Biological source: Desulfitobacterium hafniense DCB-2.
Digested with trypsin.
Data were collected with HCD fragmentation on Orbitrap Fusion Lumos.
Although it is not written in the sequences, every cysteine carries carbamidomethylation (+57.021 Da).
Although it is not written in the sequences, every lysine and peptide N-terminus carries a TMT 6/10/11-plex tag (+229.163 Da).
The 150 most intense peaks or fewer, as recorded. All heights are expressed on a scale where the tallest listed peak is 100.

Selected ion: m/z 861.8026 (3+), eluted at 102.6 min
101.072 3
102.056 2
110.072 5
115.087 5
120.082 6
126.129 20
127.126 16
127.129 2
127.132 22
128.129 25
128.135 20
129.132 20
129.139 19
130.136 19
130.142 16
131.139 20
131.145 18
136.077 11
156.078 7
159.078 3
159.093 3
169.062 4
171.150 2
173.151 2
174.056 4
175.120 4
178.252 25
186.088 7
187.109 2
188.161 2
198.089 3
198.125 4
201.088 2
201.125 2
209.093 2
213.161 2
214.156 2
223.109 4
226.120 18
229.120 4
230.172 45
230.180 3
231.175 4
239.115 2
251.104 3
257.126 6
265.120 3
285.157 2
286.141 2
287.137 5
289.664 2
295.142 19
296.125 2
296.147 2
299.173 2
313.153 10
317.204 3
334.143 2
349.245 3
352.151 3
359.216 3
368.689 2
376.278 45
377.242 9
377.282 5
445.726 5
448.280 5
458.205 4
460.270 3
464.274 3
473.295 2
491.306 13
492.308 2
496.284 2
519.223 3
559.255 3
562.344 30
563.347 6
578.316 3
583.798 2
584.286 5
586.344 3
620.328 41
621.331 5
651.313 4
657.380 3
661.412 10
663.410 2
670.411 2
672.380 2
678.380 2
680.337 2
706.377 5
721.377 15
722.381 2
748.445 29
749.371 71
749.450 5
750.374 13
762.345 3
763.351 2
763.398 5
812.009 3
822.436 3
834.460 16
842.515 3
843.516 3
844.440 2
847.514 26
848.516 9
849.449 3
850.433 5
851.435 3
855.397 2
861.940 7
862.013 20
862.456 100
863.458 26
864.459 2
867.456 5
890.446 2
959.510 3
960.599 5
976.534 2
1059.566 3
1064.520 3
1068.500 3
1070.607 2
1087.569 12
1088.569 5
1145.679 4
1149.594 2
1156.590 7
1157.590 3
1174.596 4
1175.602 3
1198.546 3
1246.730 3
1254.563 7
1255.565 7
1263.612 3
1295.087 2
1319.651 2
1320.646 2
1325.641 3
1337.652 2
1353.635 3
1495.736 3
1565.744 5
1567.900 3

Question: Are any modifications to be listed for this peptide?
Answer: Nope.

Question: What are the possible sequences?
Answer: FAGDELPQSYTGQIVSVADK, very high

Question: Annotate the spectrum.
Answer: 101.072: Imm-Q | 102.056: Imm-E | 120.082: Imm-F | 126.129: reporter | 127.126: reporter | 127.129: reporter | 127.132: reporter | 128.129: reporter | 128.135: reporter | 129.132: reporter | 129.139: reporter | 130.136: reporter | 130.142: reporter | 131.139: reporter | 131.145: reporter | 136.077: Imm-Y | 159.078: internal TG | 186.088: internal GQ | 187.109: internal VS | 198.125: internal PQ-CO | 213.161: internal IV | 223.109: internal SY-CO | 226.120: internal PQ | 230.172: whole tag | 231.175: whole tag isotope | 251.104: internal SY | 265.120: internal YT | 286.141: internal VAD | 287.137: internal TGQ | 295.142: internal PQS-H2O | 296.147: internal PQS-H2O isotope | 299.173: internal GQI | 313.153: internal PQS | 334.143: internal SYT-H2O | 349.245: a1 | 352.151: internal SYT | 376.278: y1 | 377.242: b1 | 377.282: y1 isotope | 448.280: b2 | 473.295: y2-H2O | 491.306: y2 | 492.308: y2 isotope | 562.344: y3 | 563.347: y3 isotope | 620.328: b4 | 621.331: b4 isotope | 661.412: y4 | 721.377: a5 | 722.381: a5 isotope | 748.445: y5 | 749.371: b5 | 749.450: y5 isotope | 750.374: b5 isotope | 844.440: b6-H2O | 847.514: y6 | 848.516: y6 isotope | 959.510: b7 | 960.599: y7 | 1059.566: y18-H2O^2 | 1087.569: b8 | 1088.569: b8 isotope | 1145.679: y9 | 1156.590: b9-H2O | 1157.590: b9-H2O isotope | 1174.596: b9 | 1175.602: b9 isotope | 1246.730: y10 | 1319.651: b10-H2O | 1320.646: b10-H2O isotope | 1495.736: b12

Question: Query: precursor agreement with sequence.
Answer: A theoretical m/z of 861.7951 puts the error at +8.7 ppm.

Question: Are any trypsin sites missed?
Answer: Zero.

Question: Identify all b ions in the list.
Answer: b1, b2, b4, b5, b7, b8, b9 and b12.